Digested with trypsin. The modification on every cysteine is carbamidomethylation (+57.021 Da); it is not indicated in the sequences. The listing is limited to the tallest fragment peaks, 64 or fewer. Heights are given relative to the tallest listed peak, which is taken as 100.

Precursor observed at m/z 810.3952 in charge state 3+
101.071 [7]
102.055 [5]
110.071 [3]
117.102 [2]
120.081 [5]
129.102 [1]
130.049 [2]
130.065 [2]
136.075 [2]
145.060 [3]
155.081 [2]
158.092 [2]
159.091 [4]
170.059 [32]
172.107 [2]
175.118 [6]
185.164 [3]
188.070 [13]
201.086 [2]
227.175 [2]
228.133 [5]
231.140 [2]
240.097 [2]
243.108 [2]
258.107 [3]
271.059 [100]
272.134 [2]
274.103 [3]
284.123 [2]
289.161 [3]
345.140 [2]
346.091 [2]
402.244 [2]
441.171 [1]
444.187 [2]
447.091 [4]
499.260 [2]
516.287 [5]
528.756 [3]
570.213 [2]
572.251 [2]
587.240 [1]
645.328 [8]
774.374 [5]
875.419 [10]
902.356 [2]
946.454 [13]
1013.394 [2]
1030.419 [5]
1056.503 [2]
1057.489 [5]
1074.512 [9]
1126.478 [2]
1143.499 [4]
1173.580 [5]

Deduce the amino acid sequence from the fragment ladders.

Since the precursor at m/z 810.3952 has charge 3+, its neutral mass is 2428.164 Da.

y series (read from the C-terminus; start 19.018, water plus a proton):
y1 175.118: +156.100 = R
y2 289.161: +114.043 = N
y3 402.244: +113.083 = L/I
y4 516.287: +114.043 = N
y5 645.328: +129.041 = E
y6 774.374: +129.046 = E
y7 875.419: +101.045 = T
y8 946.454: +71.035 = A
y9 1074.512: +128.058 = Q
y10 1173.580: +99.068 = V
Taking the last y ion from MH+ leaves 1255.59 = a stretch of undetermined residues

b ladder, starting at 1.007 for a proton, read from the N-terminus:
b2 145.060: +144.053 = a gap that could be G + S
b3 274.103: +129.043 = E
b4 345.140: +71.037 = A
b6 587.240: +242.100 = a gap that could be N + Q
b8 902.356: +315.116 = a gap that could be E + W
b9 1030.419: +128.063 = Q
b10 1143.499: +113.080 = L/I

Across the two ladders, b 1143.499 to the complement of y 1173.580: 113.10 = L/I

Putting the steps together: [144.053 Da]EA[242.100 Da][315.116 Da]QLLVQATEENLNR. This is not a full sequence. L stands for leucine or isoleucine, which have the same mass.

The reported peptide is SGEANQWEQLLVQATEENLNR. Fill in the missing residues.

SG weighs 144.053, for the gap of 144.053.
NQ weighs 242.102, for the gap of 242.100.
WE weighs 315.122, for the gap of 315.116.
The whole peptide comes to 2428.162 Da, against 2428.164 measured.

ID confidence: confident, 99%
Peak labels:
101.071: imm. Q
102.055: imm. E
145.060: b2
158.092: y1-17
159.091: imm. W
175.118: y1
240.097: int. GEA-18
258.107: int. GEA
272.134: y2-17
274.103: b3
289.161: y2
345.140: b4
402.244: y3
441.171: b5-18
444.187: int. QWE
499.260: y4-17
516.287: y4
528.756: y9-18^2
570.213: b6-17
587.240: b6
645.328: y5
774.374: y6
875.419: y7
902.356: b8
946.454: y8
1013.394: b9-17
1030.419: b9
1056.503: y9-18
1057.489: y9-17
1074.512: y9
1126.478: b10-17
1143.499: b10
1173.580: y10